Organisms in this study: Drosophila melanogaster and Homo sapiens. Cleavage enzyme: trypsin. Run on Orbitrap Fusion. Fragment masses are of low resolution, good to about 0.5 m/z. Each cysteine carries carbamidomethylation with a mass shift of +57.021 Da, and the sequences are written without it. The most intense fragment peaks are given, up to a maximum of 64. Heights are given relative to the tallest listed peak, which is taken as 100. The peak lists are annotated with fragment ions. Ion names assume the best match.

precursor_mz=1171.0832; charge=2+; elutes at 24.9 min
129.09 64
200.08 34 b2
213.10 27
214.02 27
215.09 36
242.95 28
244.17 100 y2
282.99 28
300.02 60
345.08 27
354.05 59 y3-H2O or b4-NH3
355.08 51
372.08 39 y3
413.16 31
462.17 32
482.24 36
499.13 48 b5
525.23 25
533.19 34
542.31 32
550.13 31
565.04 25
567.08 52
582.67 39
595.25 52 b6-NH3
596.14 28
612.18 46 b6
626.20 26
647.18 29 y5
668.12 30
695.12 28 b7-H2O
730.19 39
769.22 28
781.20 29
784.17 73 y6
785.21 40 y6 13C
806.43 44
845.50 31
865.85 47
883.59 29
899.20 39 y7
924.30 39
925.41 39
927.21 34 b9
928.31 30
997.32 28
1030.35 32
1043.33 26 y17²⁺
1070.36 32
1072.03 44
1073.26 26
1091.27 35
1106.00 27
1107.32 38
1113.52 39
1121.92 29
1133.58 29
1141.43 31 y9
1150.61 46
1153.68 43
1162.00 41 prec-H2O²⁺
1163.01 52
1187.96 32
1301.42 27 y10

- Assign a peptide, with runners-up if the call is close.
  AQGNQITLTICIEDHQFQPK (99%)

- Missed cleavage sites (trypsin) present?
  None were missed.

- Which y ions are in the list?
  y2, y3, y5, y6, y7, y9, y10 and y17.